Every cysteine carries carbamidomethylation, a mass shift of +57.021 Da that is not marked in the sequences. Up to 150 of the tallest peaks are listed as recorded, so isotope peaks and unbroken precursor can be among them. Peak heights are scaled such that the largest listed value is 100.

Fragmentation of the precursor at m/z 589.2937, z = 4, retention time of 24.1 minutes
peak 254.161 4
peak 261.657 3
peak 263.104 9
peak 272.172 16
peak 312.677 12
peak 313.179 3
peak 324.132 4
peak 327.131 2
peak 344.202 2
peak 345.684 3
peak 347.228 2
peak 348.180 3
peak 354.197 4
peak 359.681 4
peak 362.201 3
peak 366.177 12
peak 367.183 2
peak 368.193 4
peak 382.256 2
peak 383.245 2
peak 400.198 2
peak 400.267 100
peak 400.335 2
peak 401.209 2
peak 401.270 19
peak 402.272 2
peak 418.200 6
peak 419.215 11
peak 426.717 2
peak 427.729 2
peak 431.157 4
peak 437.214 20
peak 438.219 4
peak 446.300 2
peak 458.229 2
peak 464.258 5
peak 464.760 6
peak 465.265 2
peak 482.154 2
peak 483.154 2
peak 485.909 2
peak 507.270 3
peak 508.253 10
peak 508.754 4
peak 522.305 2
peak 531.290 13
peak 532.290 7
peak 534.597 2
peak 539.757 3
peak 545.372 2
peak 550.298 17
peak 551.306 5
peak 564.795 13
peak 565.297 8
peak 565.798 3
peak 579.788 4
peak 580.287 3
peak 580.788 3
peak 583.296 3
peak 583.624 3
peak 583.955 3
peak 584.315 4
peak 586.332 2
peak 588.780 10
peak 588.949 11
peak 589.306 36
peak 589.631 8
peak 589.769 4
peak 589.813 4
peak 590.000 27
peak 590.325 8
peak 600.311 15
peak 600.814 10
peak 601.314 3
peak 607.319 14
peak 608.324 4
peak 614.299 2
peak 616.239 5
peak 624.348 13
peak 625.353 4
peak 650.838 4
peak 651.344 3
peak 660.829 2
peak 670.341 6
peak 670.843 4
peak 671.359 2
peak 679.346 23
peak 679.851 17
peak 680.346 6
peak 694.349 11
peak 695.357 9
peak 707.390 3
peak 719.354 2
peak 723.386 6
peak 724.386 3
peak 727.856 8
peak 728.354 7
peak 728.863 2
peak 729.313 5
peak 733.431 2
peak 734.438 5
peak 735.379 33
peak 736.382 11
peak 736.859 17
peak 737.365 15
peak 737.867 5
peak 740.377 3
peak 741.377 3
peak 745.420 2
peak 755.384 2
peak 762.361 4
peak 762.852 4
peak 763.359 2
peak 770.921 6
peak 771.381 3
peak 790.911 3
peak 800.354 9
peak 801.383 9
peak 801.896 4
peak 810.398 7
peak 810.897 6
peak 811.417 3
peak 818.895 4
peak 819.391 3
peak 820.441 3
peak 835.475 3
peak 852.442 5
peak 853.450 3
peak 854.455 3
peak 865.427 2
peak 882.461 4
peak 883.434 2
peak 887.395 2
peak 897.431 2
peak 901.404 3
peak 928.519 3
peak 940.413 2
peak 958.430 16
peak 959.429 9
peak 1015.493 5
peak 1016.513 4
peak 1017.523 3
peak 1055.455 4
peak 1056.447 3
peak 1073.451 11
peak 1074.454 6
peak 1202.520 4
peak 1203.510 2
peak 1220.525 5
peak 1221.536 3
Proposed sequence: DLHALGQFDGTALYEHADPRK
Match confidence: 0.99
Modified residues: none | Error: +0.2 ppm | Share of listed intensity explained: 52% | Protein: 1,4-alpha-glucan branching enzyme GlgB (glgB, Q1D654) | Neutral mass: 2353.146 Da | Order not shown by the fragments: D1-H3, A17-D18, P19-K21
Peak identities: 400.267 (y3) | 586.332 (y5) | 723.386 (y6) | 362.201 (y6++) | 852.442 (y7) | 426.717 (y7++) | 1015.493 (y8) | 508.253 (y8++) | 564.795 (y9++) | 600.311 (y10++) | 650.838 (y11++) | 679.346 (y12++) | 736.859 (y13++) | 810.398 (y14++) | 366.177 (b3) | 437.214 (b4) | 550.298 (b5) | 607.319 (b6) | 735.379 (b7) | 368.193 (b7++) | 670.341 (b13++) | 382.256 (y3-H2O) | 383.245 (y3-NH3) | 418.200 (y7-NH3++) | 727.856 (y13-H2O++) | 801.383 (y14-H2O++) | 359.681 (b7-NH3++) | 865.427 (b8-NH3) | 522.305 (a5) | 254.161 (PR internal) | 263.104 (FD internal) | 324.132 (HAD internal) | 367.183 (b3 isotope) | 401.270 (y3 isotope) | 402.272 (y3 2nd isotope) | 438.219 (b4 isotope) | 508.754 (y8++ isotope) | 551.306 (b5 isotope) | 565.297 (y9++ isotope) | 565.798 (y9++ 2nd isotope) | 600.814 (y10++ isotope) | 601.314 (y10++ 2nd isotope) | 608.324 (b6 isotope) | 651.344 (y11++ isotope) | 670.843 (b13++ isotope) | 679.851 (y12++ isotope) | 680.346 (y12++ 2nd isotope) | 724.386 (y6 isotope) | 728.354 (y13-H2O++ isotope) | 736.382 (b7 isotope) | 737.365 (y13++ isotope) | 737.867 (y13++ 2nd isotope) | 810.897 (y14++ isotope) | 853.450 (y7 isotope)

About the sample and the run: This one is from Myxococcus xanthus DK 1622. Sample conditions: strain: DK1622 background; material: cells. Digest: trypsin. Instrument: Orbitrap Exploris 480, HCD.